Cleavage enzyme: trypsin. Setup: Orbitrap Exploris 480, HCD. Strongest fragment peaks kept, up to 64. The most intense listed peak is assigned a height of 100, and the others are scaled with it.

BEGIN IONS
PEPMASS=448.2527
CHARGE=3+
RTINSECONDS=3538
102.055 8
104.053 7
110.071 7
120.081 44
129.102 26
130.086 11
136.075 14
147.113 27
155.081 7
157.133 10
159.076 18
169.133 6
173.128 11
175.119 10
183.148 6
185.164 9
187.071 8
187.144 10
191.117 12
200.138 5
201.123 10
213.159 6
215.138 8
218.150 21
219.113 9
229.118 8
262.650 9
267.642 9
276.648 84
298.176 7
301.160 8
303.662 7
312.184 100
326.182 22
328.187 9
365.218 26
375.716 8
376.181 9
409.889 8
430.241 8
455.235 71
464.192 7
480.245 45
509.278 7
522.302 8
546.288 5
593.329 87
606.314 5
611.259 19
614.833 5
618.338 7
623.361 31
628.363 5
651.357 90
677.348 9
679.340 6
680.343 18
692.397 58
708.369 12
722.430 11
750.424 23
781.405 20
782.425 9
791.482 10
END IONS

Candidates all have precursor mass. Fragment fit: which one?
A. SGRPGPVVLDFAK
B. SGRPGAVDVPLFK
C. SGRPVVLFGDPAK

It's A: SGRPGPVVLDFAK. b and y ions matched to peaks: 14 for A, 4 for B and 4 for C.

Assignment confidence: almost certain
Fragment matches: y1 at 147.113 | y2 at 218.150 | y3 at 365.218 | y4 at 480.245 | y5 at 593.329 | y6 at 692.397 | y12++ at 628.363 | b3 at 301.160 | b5 at 455.235 | b6++ at 276.648 | b7 at 651.357 | b7++ at 326.182 | b8 at 750.424 | b8++ at 375.716 | y1-H2O at 129.102 | y1-NH3 at 130.086 | y2-H2O at 200.138 | y2-NH3 at 201.123 | b5-H2O++ at 219.113 | b6-H2O++ at 267.642 | a7 at 623.361 | a8 at 722.430 | PG internal at 155.081 | VL-CO internal at 185.164 | VL internal at 213.159 | LD internal at 229.118 | VLD internal at 328.187 | F immonium at 120.081